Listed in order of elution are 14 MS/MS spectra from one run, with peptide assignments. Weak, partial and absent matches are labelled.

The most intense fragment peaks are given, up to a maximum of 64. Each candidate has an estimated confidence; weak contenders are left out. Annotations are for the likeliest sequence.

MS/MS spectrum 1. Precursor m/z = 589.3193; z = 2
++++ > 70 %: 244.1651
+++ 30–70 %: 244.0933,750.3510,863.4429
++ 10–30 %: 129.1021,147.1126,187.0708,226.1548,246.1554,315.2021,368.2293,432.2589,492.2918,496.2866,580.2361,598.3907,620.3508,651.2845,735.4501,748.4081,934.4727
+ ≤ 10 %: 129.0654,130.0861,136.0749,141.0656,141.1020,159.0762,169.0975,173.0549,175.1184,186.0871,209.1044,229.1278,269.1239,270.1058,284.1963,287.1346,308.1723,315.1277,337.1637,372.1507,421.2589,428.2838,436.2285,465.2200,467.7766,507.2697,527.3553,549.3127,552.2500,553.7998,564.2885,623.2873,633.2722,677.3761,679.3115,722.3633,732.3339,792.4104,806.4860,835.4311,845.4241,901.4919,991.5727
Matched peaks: 147.1126 -> y1 +K, 244.1651 -> y2 +P, 315.2021 -> y3 +A, 428.2838 -> y4 +I, 527.3553 -> y5 +V, 598.3907 -> y6 +A, 735.4501 -> y7 +H, 368.2293 -> y7²⁺, 806.4860 -> y8 +A, 432.2589 -> y9²⁺ +G, 467.7766 -> y10²⁺ +A, 991.5727 -> y11 +G, 496.2866 -> y11²⁺, 553.7998 -> y12²⁺ +D, 187.0708 -> b2 +AD, 244.0933 -> b3 +G, 315.1277 -> b4 +A, 372.1507 -> b5 +G, 651.2845 -> b8 +AHA, 750.3510 -> b9 +V, 863.4429 -> b10 +I, 934.4727 -> b11 +A, 129.1021 -> y1-H2O, 130.0861 -> y1-NH3, 226.1548 -> y2-H2O, 633.2722 -> b8-H2O, 732.3339 -> b9-H2O, 845.4241 -> b10-H2O, 159.0762 -> a2, 287.1346 -> a4, 623.2873 -> a8, 129.0654 -> internal GA, 141.1020 -> internal AP-CO, 169.0975 -> internal AP, 173.0549 -> internal DG, 186.0871 -> internal GAG, 209.1044 -> internal AH, 284.1963 -> internal AVI, 308.1723 -> internal HAV, 337.1637 -> internal AGAH
Peptide: ADGAGAHAVIAPK (prob. 99%)

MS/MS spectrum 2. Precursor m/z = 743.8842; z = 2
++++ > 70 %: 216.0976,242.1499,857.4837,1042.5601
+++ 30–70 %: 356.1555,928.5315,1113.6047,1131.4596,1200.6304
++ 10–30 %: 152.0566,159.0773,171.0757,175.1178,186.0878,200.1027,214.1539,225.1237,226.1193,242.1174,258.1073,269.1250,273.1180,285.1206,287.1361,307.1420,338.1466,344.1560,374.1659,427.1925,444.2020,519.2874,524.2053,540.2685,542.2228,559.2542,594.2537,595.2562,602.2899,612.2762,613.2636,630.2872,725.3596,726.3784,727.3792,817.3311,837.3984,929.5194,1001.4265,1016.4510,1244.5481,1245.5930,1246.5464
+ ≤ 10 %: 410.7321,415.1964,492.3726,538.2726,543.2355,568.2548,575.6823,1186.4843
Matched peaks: 175.1178 -> y1 +R, 519.2874 -> y5, 857.4837 -> y8 +IPQ, 928.5315 -> y9 +A, 1042.5601 -> y10 +N, 1113.6047 -> y11 +A, 1200.6304 -> y12 +S, 216.0976 -> b3 +SGA, 287.1361 -> b4 +A, 374.1659 -> b5 +S, 559.2542 -> b7 +AN, 630.2872 -> b8 +A, 726.3784 -> y7-H2O, 727.3792 -> y7-NH3, 269.1250 -> b4-H2O, 356.1555 -> b5-H2O, 427.1925 -> b6-H2O, 542.2228 -> b7-NH3, 612.2762 -> b8-H2O, 613.2636 -> b8-NH3, 725.3596 -> b9-H2O, 602.2899 -> a8, 159.0773 -> internal AS, 186.0878 -> internal AN, 200.1027 -> internal GAA, 226.1193 -> internal PQ, 273.1180 -> internal SAN, 344.1560 -> internal ASAN
Peptide: SGAASANAIPQTATAR (prob. 99%)

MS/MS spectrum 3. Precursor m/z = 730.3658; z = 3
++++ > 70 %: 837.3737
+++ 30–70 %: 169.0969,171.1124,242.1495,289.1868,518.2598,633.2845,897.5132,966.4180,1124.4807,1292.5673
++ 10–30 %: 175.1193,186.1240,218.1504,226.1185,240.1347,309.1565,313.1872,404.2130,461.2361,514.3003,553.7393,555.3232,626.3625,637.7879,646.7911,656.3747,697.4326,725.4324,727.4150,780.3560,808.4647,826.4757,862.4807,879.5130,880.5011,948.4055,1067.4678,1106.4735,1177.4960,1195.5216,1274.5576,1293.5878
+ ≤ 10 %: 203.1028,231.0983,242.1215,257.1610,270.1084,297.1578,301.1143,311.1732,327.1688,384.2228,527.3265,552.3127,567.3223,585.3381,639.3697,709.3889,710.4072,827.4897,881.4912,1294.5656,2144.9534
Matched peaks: 218.1504 -> y2 +AK, 289.1868 -> y3 +A, 404.2130 -> y4 +D, 461.2361 -> y5 +G, 518.2598 -> y6 +G, 633.2845 -> y7 +D, 780.3560 -> y8 +F, 837.3737 -> y9 +G, 966.4180 -> y10 +E, 1067.4678 -> y11 +T, 1124.4807 -> y12 +G, 1195.5216 -> y13 +A, 1292.5673 -> y14 +P, 646.7911 -> y14²⁺, 171.1124 -> b2 +AV, 242.1495 -> b3 +A, 313.1872 -> b4 +A, 384.2228 -> b5 +A, 626.3625 -> b7 +K(+57.02)G, 725.4324 -> b8 +V, 826.4757 -> b9 +T, 897.5132 -> b10 +A, 948.4055 -> y10-H2O, 1106.4735 -> y12-H2O, 553.7393 -> y12-H2O²⁺, 1177.4960 -> y13-H2O, 1274.5576 -> y14-H2O, 637.7879 -> y14-H2O²⁺, 552.3127 -> b6-NH3, 808.4647 -> b9-H2O, 879.5130 -> b10-H2O, 880.5011 -> b10-NH3, 697.4326 -> a8, 169.0969 -> internal AP, 203.1028 -> internal TE-CO, 226.1185 -> internal PAG, 231.0983 -> internal TE, 240.1347 -> internal APA, 257.1610 -> internal AK(+57.02), 297.1578 -> internal APAG, 301.1143 -> internal GGDA, 327.1688 -> internal PAGT
Peptide: AVAAAK(+57.02)GVTAPAGTEGFDGGDAAK (prob. 75%) / anything else (prob. 25%)

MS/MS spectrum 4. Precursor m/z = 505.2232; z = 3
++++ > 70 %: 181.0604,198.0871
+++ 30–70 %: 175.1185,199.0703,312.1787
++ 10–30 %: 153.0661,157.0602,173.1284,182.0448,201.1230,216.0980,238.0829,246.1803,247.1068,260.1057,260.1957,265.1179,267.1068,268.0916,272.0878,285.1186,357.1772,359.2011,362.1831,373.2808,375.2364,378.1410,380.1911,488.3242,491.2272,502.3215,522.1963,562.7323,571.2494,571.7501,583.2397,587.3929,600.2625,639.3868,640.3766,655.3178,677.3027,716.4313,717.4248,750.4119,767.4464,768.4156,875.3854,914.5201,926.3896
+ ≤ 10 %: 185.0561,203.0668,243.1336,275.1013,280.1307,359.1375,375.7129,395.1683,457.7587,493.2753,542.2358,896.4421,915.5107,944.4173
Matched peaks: 175.1185 -> y1 +R, 312.1787 -> y2 +H, 677.3027 -> y5 +SYD, 359.1375 -> b3 +PM(+15.99)N, 522.1963 -> b4 +Y
Peptide: PM(+15.99)NYLAMSYDHR (prob. 40%) / anything else (prob. 60%)

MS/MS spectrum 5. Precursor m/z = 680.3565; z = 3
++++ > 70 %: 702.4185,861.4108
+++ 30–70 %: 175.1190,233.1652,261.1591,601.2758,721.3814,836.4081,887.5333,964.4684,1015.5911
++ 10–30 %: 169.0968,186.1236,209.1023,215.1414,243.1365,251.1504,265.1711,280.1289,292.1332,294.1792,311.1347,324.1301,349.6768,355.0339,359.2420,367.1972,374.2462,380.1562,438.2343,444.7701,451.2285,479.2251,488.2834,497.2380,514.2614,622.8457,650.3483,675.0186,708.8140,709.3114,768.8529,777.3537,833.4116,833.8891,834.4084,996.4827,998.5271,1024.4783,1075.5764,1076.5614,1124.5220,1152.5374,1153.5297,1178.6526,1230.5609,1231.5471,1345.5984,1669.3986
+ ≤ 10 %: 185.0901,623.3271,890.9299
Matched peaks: 175.1190 -> y1 +R, 359.2420 -> y3 +IA, 488.2834 -> y4 +E, 702.4185 -> y6 +TI, 887.5333 -> y7 +K(+57.02), 1015.5911 -> y8 +Q, 1178.6526 -> y9 +Y, 514.2614 -> b4, 349.6768 -> b6²⁺ +SP, 861.4108 -> b7 +Y, 1024.4783 -> b8 +Y, 1152.5374 -> b9 +Q, 497.2380 -> b4-NH3, 833.4116 -> a7, 996.4827 -> a8
Peptide: LREDSPYYQK(+57.02)TIEIAR (prob. 90%)

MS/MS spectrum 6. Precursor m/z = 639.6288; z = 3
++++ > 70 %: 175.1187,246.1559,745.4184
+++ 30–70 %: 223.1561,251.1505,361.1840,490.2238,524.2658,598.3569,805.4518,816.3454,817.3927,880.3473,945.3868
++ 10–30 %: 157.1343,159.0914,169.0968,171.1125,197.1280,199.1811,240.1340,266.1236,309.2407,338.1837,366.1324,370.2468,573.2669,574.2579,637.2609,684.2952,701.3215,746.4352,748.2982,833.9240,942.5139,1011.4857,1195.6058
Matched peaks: 175.1187 -> y1 +R, 246.1559 -> y2 +A, 361.1840 -> y3 +D, 490.2238 -> y4 +E, 637.2609 -> y5 +M(+15.99), 880.3473 -> y7 +DQ, 370.2468 -> b3 +K(+57.02)AL, 598.3569 -> b5 +LD, 745.4184 -> b6 +F, 573.2669 -> y5-CH4SO, 701.3215 -> y6-CH4SO, 748.2982 -> y6-NH3, 816.3454 -> y7-CH4SO, 945.3868 -> y8-CH4SO, 240.1340 -> b2-NH3
Peptide: K(+57.02)ALLDFYEDQM(+15.99)EDAR (prob. 40%) / (+57.02)-KALLDFYEDQM(+15.99)EDAR (prob. 35%) / anything else (prob. 25%)

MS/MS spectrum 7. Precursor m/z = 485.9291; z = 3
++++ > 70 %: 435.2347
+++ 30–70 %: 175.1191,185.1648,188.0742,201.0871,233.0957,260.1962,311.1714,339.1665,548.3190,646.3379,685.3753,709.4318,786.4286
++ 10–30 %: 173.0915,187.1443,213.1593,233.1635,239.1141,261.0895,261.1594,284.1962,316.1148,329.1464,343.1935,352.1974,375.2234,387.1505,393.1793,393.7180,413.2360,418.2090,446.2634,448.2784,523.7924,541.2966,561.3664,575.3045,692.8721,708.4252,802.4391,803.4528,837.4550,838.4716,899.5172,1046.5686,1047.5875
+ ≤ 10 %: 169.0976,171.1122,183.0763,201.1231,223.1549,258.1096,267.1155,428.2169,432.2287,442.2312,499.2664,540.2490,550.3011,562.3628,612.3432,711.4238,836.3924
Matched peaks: 175.1191 -> y1 +R, 435.2347 -> y3 +PY, 548.3190 -> y4 +I, 685.3753 -> y5 +H, 343.1935 -> y5²⁺, 786.4286 -> y6 +T, 393.7180 -> y6²⁺, 899.5172 -> y7 +I, 1046.5686 -> y8 +F, 523.7924 -> y8²⁺, 692.8721 -> y12²⁺, 183.0763 -> b2 +AQ(-17.03), 418.2090 -> y3-NH3, 393.1793 -> b5-NH3, 540.2490 -> b6-NH3, 339.1665 -> internal Q(-17.03)AGV, 352.1974 -> internal ITH, 499.2664 -> internal FITH
Peptide: AQ(-17.03)AGVFITHIPYR (prob. 70%) / anything else (prob. 30%)

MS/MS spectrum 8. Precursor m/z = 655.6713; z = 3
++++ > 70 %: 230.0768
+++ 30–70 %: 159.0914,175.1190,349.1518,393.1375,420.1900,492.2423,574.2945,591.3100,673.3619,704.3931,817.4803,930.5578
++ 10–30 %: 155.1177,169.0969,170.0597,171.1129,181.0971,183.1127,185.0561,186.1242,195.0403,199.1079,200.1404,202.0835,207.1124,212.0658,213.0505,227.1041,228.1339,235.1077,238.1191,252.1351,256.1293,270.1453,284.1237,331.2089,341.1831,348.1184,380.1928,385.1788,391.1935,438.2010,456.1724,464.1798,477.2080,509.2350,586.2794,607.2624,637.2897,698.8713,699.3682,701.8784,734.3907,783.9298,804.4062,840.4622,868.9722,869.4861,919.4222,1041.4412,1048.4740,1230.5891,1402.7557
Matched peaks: 175.1190 -> y1 +R, 391.1935 -> y3 +TD, 492.2423 -> y4 +T, 591.3100 -> y5 +V, 704.3931 -> y6 +I, 817.4803 -> y7 +L, 930.5578 -> y8 +L, 673.3619 -> y11²⁺ +DDK(+57.02), 1402.7557 -> y12 +G, 701.8784 -> y12²⁺, 230.0768 -> b2 +DN, 393.1375 -> b3 +Y, 464.1798 -> b4 +A, 212.0658 -> b2-H2O, 213.0505 -> b2-NH3, 202.0835 -> a2, 171.1129 -> internal AV, 207.1124 -> internal YA-CO, 228.1339 -> internal AVG, 235.1077 -> internal YA, 349.1518 -> internal NYA
Peptide: DNYAVGDDK(+57.02)LLIVTTDR (prob. 70%) / anything else (prob. 30%)

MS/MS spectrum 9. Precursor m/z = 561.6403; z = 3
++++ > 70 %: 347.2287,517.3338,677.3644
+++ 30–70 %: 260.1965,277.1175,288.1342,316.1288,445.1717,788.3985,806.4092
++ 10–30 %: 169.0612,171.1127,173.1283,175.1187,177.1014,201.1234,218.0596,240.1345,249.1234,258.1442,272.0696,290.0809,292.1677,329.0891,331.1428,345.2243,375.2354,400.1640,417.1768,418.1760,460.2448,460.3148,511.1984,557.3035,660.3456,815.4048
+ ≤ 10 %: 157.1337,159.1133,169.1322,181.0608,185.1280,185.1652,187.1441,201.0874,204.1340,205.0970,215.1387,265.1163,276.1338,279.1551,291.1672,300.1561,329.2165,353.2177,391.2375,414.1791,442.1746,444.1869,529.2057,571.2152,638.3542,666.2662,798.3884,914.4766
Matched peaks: 175.1187 -> y1 +R, 345.2243 -> y3 +AV, 557.3035 -> y5 +PN(+0.98), 279.1551 -> y5²⁺, 815.4048 -> y8 +GNS, 914.4766 -> y9 +V, 171.1127 -> b2 +VA, 300.1561 -> b3 +E, 638.3542 -> b7-H2O
Peptide: VAELAATLVGNSPN(+0.98)AVR (prob. 85%) / anything else (prob. 15%)

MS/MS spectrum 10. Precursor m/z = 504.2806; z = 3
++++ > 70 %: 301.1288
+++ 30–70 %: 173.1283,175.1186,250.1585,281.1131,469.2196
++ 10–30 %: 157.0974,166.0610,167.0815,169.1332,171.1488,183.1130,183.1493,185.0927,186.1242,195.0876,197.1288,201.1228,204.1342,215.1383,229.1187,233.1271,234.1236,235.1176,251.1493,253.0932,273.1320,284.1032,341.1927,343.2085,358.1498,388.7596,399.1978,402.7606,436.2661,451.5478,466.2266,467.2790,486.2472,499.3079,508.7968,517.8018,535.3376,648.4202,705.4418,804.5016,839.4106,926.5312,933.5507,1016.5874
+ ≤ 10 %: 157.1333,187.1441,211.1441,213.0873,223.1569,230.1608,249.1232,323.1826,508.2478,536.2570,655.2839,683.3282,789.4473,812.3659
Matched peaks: 281.1131 -> y2 +FD, 251.1493 -> b2 +LH, 436.2661 -> b3 +K(+57.02), 535.3376 -> b4 +V, 648.4202 -> b5 +L, 705.4418 -> b6 +G, 804.5016 -> b7 +V, 402.7606 -> b7²⁺, 933.5507 -> b8 +E, 467.2790 -> b8²⁺, 517.8018 -> b9²⁺ +T, 1016.5874 -> b9-H2O, 508.7968 -> b9-H2O²⁺, 223.1569 -> a2
Peptide: LHK(+57.02)VLGVETPVFD (prob. 75%) / anything else (prob. 25%)

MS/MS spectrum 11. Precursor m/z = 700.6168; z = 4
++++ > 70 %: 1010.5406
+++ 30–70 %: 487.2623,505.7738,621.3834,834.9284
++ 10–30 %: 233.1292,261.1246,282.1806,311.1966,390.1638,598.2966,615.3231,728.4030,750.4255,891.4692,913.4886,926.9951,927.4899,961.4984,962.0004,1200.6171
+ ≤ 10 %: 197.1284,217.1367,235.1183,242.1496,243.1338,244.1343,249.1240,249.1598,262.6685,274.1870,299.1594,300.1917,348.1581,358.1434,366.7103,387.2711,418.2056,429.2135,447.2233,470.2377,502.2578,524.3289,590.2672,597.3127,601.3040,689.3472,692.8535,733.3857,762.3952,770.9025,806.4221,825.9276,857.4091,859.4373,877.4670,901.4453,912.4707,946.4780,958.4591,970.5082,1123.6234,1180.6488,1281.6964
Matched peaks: 487.2623 -> y4, 244.1343 -> y4²⁺, 615.3231 -> y5 +Q, 728.4030 -> y6 +I, 859.4373 -> y7 +M, 946.4780 -> y8 +S, 447.2233 -> b4, 1200.6171 -> b10, 692.8535 -> b12²⁺ +PS, 770.9025 -> b14²⁺ +VG, 806.4221 -> b15²⁺ +A, 834.9284 -> b16²⁺ +G, 891.4692 -> b17²⁺ +I, 926.9951 -> b18²⁺ +A, 970.5082 -> b19²⁺ +S, 470.2377 -> y4-NH3, 597.3127 -> y5-H2O, 598.2966 -> y5-NH3, 299.1594 -> y5-H2O²⁺, 429.2135 -> b4-H2O, 733.3857 -> b13-H2O²⁺, 762.3952 -> b14-NH3²⁺, 825.9276 -> b16-H2O²⁺, 961.4984 -> b19-H2O²⁺, 962.0004 -> b19-NH3²⁺, 249.1240 -> a2, 242.1496 -> internal AGI, 927.4899 -> b18²⁺ 13C
Peptide: EFGITVRPYHPSVGAGIASMIQPNTR as its M+1 isotope (prob. 90%)

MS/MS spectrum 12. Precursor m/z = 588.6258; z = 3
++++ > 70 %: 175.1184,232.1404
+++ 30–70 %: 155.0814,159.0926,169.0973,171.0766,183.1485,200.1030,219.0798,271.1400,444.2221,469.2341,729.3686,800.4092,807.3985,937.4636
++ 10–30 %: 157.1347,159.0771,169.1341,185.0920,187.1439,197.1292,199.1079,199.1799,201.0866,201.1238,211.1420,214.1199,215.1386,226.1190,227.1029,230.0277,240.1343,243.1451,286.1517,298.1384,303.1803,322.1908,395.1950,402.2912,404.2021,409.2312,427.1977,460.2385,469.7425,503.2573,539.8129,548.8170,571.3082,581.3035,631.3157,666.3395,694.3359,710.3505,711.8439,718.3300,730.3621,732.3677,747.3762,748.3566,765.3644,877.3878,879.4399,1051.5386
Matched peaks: 175.1184 -> y1 +R, 232.1404 -> y2 +G, 444.2221 -> y4 +PN(+0.98), 729.3686 -> y6 +WV, 800.4092 -> y7 +A, 937.4636 -> y8 +H, 469.2341 -> y8²⁺, 711.8439 -> y12²⁺, 747.3762 -> y13²⁺ +A, 200.1030 -> b3 +AGA, 271.1400 -> b4 +A, 427.1977 -> y4-NH3, 243.1451 -> a4, 214.1199 -> internal AAA, 159.0926 -> imm(W)
Peptide: AGAAAADWLHAWVPN(+0.98)GR (prob. 98%)

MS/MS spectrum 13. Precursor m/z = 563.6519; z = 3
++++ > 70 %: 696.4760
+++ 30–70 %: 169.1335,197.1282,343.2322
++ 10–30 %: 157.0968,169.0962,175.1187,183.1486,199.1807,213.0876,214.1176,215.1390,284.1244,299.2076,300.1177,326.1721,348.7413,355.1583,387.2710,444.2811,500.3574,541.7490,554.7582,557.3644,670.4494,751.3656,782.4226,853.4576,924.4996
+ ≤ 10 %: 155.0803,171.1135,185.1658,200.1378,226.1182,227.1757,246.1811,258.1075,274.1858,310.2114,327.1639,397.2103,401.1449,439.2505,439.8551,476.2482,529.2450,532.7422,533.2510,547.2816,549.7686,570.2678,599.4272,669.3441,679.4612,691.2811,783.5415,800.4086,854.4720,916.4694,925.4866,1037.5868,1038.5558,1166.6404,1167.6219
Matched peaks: 175.1187 -> y1 +R, 570.2678 -> y4 +SNH(+57.02), 669.3441 -> y5 +V, 782.4226 -> y6 +I, 853.4576 -> y7 +A, 924.4996 -> y8 +A, 1037.5868 -> y9 +I, 1166.6404 -> y10 +E, 157.0968 -> b2 +VG, 214.1176 -> b3 +G, 326.1721 -> y5-H2O²⁺
Peptide: VGGLPVEIAAIVSNH(+57.02)R (prob. 70%) / anything else (prob. 30%)

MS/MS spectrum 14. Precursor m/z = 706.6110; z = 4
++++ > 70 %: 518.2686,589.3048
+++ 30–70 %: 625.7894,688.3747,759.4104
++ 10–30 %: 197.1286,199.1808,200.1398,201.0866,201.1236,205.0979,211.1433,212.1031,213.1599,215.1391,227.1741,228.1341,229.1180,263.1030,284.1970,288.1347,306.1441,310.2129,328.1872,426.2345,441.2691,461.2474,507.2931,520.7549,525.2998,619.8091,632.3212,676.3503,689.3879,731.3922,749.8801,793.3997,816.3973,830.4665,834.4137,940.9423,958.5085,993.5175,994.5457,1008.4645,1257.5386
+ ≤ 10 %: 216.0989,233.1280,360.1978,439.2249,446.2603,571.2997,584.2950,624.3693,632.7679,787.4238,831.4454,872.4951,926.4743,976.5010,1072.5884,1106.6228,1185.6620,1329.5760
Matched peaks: 360.1978 -> y3 +ANR, 461.2474 -> y4 +T, 518.2686 -> y5 +G, 589.3048 -> y6 +A, 688.3747 -> y7 +V, 759.4104 -> y8 +A, 872.4951 -> y9 +L, 584.2950 -> y12²⁺ +SD(+21.98)A, 619.8091 -> y13²⁺ +A, 676.3503 -> y14²⁺ +L, 749.8801 -> y15²⁺ +F, 793.3997 -> y16²⁺ +S, 1008.4645 -> y20²⁺, 216.0989 -> b3 +AGS, 426.2345 -> b5 +PL, 525.2998 -> b6 +V, 624.3693 -> b7 +V, 994.5457 -> b11, 571.2997 -> y6-H2O, 507.2931 -> b6-H2O, 211.1433 -> internal PL, 213.1599 -> internal LV, 228.1341 -> internal VAG, 284.1970 -> internal VAL, 310.2129 -> internal PLV
Peptide: AGSPLVVALGEDESFLASDALAVAGTANR with a sodium ion in place of a proton (+21.982 Da) (unlocalised) (prob. 90%)

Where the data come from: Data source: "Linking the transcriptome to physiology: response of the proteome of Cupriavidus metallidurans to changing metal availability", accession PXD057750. Biological source: Cupriavidus metallidurans CH34. Sample conditions: medium: Tris-buffered mineral salt medium with sodium gluconate. Cleaved with trypsin. Which instrument and fragmentation? Orbitrap Exploris 480 and HCD.